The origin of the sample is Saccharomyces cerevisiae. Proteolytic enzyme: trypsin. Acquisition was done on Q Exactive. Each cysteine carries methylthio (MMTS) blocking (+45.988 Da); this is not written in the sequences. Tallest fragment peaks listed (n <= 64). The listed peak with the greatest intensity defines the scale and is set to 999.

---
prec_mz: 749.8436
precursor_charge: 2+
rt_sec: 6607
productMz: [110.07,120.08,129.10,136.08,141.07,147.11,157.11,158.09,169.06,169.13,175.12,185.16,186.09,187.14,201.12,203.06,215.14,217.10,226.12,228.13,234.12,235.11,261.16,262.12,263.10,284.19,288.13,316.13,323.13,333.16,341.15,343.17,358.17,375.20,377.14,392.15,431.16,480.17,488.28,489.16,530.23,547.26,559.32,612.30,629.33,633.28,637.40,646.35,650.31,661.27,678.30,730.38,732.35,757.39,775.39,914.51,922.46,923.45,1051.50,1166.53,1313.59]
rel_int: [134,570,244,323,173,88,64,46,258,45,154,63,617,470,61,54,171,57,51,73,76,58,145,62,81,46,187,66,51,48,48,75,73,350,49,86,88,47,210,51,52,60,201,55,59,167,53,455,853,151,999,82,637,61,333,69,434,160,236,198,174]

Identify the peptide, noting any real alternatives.
- ANFDEFESALNNK (near certain, 99%)

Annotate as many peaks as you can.
120.08 → immonium F
129.10 → y1-H2O
147.11 → y1
158.09 → a2
169.06 → b2-NH3
186.09 → b2
228.13 → LN internal
234.12 → NF-CO internal
235.11 → FD-CO internal
261.16 → y2
262.12 → NF internal
263.10 → FD internal
316.13 → b3-NH3
333.16 → b3
358.17 → y3-NH3
375.20 → y3
392.15 → FDE internal
431.16 → b4-NH3
488.28 → y4
559.32 → y5
629.33 → y6-NH3
646.35 → y6
757.39 → y7-H2O
775.39 → y7
922.46 → y8
1051.50 → y9
1166.53 → y10
1313.59 → y11

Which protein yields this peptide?
Uncharacterized protein YER189W (YER189W, P40104), residues 12 to 24 (shared; other genes: 14).

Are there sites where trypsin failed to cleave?
No missed sites.